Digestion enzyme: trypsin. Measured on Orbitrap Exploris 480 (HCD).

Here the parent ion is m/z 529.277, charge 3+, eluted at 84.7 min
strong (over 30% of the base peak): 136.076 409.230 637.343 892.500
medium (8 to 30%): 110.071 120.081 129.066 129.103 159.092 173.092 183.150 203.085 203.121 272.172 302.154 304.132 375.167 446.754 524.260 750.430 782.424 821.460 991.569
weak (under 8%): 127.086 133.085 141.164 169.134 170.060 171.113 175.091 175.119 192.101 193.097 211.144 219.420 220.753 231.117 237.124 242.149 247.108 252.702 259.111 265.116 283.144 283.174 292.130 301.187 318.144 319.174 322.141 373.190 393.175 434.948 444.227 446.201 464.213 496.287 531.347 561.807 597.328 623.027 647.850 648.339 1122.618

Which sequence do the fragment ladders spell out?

Precursor (3+) at m/z 529.277: neutral mass 1584.809 Da.

Series: y; read from: C-terminus; start: water plus a proton (19.018):
y1 175.119: +156.101 = R
y2 272.172: +97.053 = P
y3 409.230: +137.058 = H
y4 524.260: +115.030 = D
y5 637.343: +113.083 = L/I
y6 750.430: +113.087 = L/I
y7 821.460: +71.030 = A
y8 892.500: +71.040 = A
y9 991.569: +99.069 = V
y10 1122.618: +131.049 = M
From the final y ion to the whole peptide (MH+): 463.20 = a stretch of undetermined residues

b ladder, read from the N-terminal end, beginning with a proton (1.007):
b? 129.066: +128.059 = possibly Q, or A + G
b? 292.130: +163.064 = Y
b? 393.175: +101.045 = T
b? 464.213: +71.038 = A

These singly charged ions give only part of the sequence: {128.059}YTAMVAALLDHPR. L stands for leucine or isoleucine, which have the same mass.

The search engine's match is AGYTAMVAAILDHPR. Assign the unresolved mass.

AG weighs 128.059, for the gap of 128.059.
Whole peptide: calculated 1584.808 Da, measured 1584.809.

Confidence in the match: 99%
Peak identities: 110.071 is immonium H | 129.066 is b2 | 136.076 is immonium Y | 171.113 is internal-VA | 173.092 is internal-TA | 175.091 is internal-AM-CO | 175.119 is y1 | 203.085 is internal-AM | 203.121 is internal-MV-CO | 231.117 is internal-MV | 237.124 is internal-YT-CO | 242.149 is internal-VAA | 247.108 is internal-YT-H2O | 265.116 is internal-YT | 272.172 is y2 | 292.130 is b3 | 302.154 is internal-AMV | 304.132 is internal-TAM | 319.174 is y5 2+ | 322.141 is internal-GYT | 373.190 is internal-AMVA | 375.167 is b4-H2O | 393.175 is b4 | 409.230 is y3 | 446.201 is b5-H2O | 446.754 is y8 2+ | 464.213 is b5 | 496.287 is y9 2+ | 524.260 is y4 | 561.807 is y10 2+ | 597.328 is y11 2+ | 637.343 is y5 | 647.850 is y12 2+ | 750.430 is y6 | 821.460 is y7 | 892.500 is y8 | 991.569 is y9 | 1122.618 is y10